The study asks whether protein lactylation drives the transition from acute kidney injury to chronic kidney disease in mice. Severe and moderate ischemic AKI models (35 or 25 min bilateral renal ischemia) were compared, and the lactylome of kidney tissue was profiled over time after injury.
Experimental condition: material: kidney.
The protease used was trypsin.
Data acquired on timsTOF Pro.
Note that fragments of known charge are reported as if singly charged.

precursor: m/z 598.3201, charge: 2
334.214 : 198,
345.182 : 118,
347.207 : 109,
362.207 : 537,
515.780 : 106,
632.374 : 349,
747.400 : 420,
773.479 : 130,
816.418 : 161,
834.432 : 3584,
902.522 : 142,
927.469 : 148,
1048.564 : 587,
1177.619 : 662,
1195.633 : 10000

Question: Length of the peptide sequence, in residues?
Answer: Residue count: 10.

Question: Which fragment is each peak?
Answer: 347.207: y3 +TAR, 632.374: y6 +TAL, 747.400: y7 +D, 834.432: y8 +S, 1048.564: y9 +K(hib), 362.207: b2 +FK(hib), 816.418: y8-H2O, 515.780: y9-H2O++, 345.182: b2-NH3, 334.214: a2, 1195.633: parent

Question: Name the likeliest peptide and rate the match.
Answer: FK(hib)SDTALTAR
Assignment confidence: strong
Other contenders: n/a

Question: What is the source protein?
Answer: Cubilin (Cubn, Q9JLB4), residues 1143 to 1152.

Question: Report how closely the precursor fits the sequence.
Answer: Calculated m/z: 598.3195; error: +1.0 ppm.